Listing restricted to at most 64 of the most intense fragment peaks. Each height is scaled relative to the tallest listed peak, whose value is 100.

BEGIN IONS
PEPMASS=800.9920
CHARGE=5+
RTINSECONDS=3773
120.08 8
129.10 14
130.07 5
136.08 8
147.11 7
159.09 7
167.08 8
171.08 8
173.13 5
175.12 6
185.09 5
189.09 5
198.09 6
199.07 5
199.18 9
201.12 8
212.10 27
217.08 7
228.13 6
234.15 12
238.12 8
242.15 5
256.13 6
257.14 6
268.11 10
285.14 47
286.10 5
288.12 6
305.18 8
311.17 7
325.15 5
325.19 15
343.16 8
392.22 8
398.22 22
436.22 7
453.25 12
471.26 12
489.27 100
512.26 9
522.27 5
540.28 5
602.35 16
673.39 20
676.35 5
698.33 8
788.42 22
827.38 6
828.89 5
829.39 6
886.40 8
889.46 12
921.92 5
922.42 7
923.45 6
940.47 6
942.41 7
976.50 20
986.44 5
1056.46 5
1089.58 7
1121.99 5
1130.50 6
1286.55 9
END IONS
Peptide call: FHINWEDNTEKLEDAESSNPNLQSLLSTDALPSASK (99%)
Modifications: none | Error: +6.5 ppm | Bonds covered: 23 of 35 | From protein: Histone chaperone ASF1A (ASF1A, Q9Y294) | Location: 149-184 | Species: Homo sapiens | Neutral mass: 3999.924 Da | Order not fixed by the main ion series: F1-H2, W5-E6, T9-E10, K11-E13, S17-N19, P20-L25
Annotation:
imm(F): 120.08
y1-H2O: 129.10
y1: 147.11
imm(W): 159.09
int PS-H2O: 167.08
int ST-H2O: 171.08
int SL-CO: 173.13
int PS: 185.09
int ST: 189.09
int ES-H2O: 199.07
int SL: 201.12
int NP: 212.10
int ES: 217.08
int IN: 228.13
y2: 234.15
int PSA-H2O: 238.12
int LQ: 242.15
int PSA: 256.13
a2: 257.14
b2: 285.14
int AES: 288.12
y3: 305.18
int PNL: 325.19
int PSAS: 343.16
y4: 392.22
b3: 398.22
int PNLQ: 453.25
y5-H2O: 471.26
y5: 489.27
b4: 512.26
int PNLQS: 540.28
y6: 602.35
y7: 673.39
y8: 788.42
b6: 827.38
b13^2: 828.89
b13^2 M+1: 829.39
b14^2: 886.40
y9: 889.46
b15^2: 921.92
b15^2 M+1: 922.42
b7: 942.41
y10: 976.50
b16^2: 986.44
b8: 1056.46
y11: 1089.58
b19^2: 1130.50
b10: 1286.55

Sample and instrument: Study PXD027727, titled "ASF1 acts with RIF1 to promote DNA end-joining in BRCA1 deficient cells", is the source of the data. Derived from Homo sapiens. Recorded for this sample: strain: HEK293T; material: cells; genotype: overexpression of SFB-tagged ASF1A; treatment: bait: SFB-ASF1A; extract: tandem affinity purification. Enzyme used for proteolysis: trypsin. The spectra come from Q Exactive HF, and fragmentation was by HCD.